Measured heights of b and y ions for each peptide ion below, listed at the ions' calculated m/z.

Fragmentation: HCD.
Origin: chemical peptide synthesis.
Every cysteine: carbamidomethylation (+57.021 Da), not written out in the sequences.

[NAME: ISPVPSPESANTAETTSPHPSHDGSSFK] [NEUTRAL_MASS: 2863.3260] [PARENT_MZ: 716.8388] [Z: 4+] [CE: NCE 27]
823.370,100 [y24+++] 807.363,99 [y15++] 842.882,91 [y16++] 742.842,81 [y14++] 762.009,69 [y22+++] 201.123,36 [b2]
397.245,36 [b4] 950.427,35 [y18++] 893.406,30 [y17++] 692.318,29 [y13++] 1029.462,26 [y20++] 641.794,21 [y12++]
961.437,21 [y9] 598.278,19 [y11++] 888.744,19 [y26+++] 1142.509,18 [y22++] 1234.552,16 [y24++] 791.019,14 [y23+++]
298.176,12 [b3]

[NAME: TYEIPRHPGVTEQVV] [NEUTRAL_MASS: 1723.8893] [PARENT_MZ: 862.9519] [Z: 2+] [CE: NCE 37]
265.118,100 [b2] 394.161,94 [b3] 897.458,66 [b7] 1218.659,38 [y11] 760.399,37 [b6] 1380.691,26 [b12]
575.804,25 [b10++] 754.878,25 [b13++] 690.849,12 [b12++] 1150.600,10 [b10]

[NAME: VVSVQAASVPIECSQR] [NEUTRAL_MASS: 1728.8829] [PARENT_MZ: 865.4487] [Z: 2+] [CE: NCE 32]
889.420,100 [y7] 1075.520,31 [y9] 1146.557,30 [y10] 1217.594,28 [y11] 1345.653,20 [y12] 988.488,14 [y8]
286.176,14 [b3] 199.144,13 [b2] 550.240,8 [y4] 679.283,5 [y5] 584.340,4 [b6] 1531.753,4 [y14]
175.119,4 [y1] 513.303,3 [b5] 390.210,3 [y3] 385.245,3 [b4] 655.377,2 [b7] 1444.721,2 [y13]
792.367,2 [y6] 303.178,1 [y2] 742.409,1 [b8]

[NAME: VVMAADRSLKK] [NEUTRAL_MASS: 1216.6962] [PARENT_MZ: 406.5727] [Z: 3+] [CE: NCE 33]
147.113,100 [y1] 888.526,85 [y8] 510.287,84 [y9++] 817.489,48 [y7] 444.767,37 [y8++] 199.144,35 [b2]
559.821,21 [y10++] 275.208,21 [y2] 631.425,14 [y5] 746.452,12 [y6] 1019.567,10 [y9] 409.248,7 [y7++]
372.197,4 [b7++]

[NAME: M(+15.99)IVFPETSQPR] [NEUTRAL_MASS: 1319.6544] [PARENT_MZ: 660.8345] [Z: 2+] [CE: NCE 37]
814.405,100 [y7] 961.474,62 [y8] 360.195,61 [b3] 261.127,45 [b2] 1060.542,40 [y9] 588.310,23 [y5]
272.172,11 [y2] 717.353,8 [y6] 407.706,8 [y7++] 487.262,5 [y4] 175.119,3 [y1] 1173.626,2 [y10]
400.230,2 [y3] 481.241,1 [y8++]

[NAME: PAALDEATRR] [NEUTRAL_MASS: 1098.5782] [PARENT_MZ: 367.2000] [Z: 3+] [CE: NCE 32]
501.770,100 [y9++] 316.677,65 [y5++] 466.251,61 [y8++] 175.119,38 [y1] 430.733,26 [y7++] 252.156,18 [y4++]
169.097,18 [b2] 374.191,12 [y6++] 240.134,7 [b3] 747.374,7 [y6] 503.305,5 [y4] 632.347,5 [y5]
432.268,3 [y3] 468.245,2 [b5] 860.458,2 [y7] 331.220,1 [y2] 353.218,1 [b4] 216.638,1 [y3++]
668.325,1 [b7] 166.114,1 [y2++] 931.496,1 [y8]

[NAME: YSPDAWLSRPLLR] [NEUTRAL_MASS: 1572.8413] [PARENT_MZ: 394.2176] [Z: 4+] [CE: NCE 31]
427.782,100 [y7++] 520.822,20 [y8++] 498.340,19 [y4] 175.119,17 [y1] 371.240,13 [y6++] 251.103,11 [b2]
613.854,10 [y10++] 556.340,8 [y9++] 534.219,3 [b5] 463.182,2 [b4] 441.923,2 [y11+++] 249.674,2 [y4++]
327.724,1 [y5++] 401.287,1 [y3]

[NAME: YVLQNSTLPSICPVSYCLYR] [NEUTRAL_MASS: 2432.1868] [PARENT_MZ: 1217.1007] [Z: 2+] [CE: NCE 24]
1514.713,100 [y12] 919.488,19 [b8] 1057.514,19 [y8] 1627.797,10 [y13] 861.392,10 [y6] 806.404,7 [b7]
263.139,6 [b2] 504.282,6 [b4] 1728.845,6 [y14] 611.297,6 [y4] 774.360,5 [y5] 618.325,5 [b5]
175.119,5 [y1] 1330.628,4 [y10] 1029.493,4 [y17++] 705.357,4 [b6] 376.223,3 [b3] 1417.660,3 [y11]
338.182,3 [y2] 1376.688,2 [b12] 1929.920,2 [y16]